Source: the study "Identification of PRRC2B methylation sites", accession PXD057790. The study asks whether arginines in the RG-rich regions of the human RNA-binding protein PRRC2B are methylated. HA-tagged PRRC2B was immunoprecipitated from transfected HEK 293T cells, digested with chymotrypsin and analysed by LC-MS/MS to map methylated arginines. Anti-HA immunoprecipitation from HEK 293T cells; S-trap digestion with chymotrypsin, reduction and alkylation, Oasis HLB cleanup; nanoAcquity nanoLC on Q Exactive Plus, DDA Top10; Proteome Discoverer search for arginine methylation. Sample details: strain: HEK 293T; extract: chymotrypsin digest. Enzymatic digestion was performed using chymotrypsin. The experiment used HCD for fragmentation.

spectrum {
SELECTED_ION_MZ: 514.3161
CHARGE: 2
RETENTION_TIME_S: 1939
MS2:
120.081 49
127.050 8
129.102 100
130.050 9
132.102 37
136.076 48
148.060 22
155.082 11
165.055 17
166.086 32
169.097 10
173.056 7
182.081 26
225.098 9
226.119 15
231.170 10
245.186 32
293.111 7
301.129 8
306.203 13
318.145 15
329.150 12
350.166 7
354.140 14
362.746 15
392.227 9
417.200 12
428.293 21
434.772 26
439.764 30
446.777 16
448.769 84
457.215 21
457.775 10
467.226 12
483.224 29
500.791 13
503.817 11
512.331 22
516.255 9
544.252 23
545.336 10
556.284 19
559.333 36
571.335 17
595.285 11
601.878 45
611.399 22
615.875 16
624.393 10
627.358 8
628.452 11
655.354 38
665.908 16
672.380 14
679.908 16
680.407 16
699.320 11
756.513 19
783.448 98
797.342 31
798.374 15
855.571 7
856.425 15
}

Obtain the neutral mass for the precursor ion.
Mass (neutral) 1026.618 Da, computed as (m/z − 1.00728) × 2.

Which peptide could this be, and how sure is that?
GDVQRVKIL
Estimated confidence: firm, 99%
Next best: none in contention

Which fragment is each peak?
132.102: y1, 173.056: b2, 245.186: y2, 392.227: b7++, 428.293: y7++, 439.764: b8-H2O++, 448.769: b8++, 512.331: QRVK internal, 556.284: b5, 627.358: a6, 628.452: y5, 655.354: b6, 756.513: y6, 783.448: b7, 855.571: y7

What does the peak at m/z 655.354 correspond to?
Ion: b6. m/z: 655.354. Corresponds to the first 6 residues (GDVQRV), charge 1+.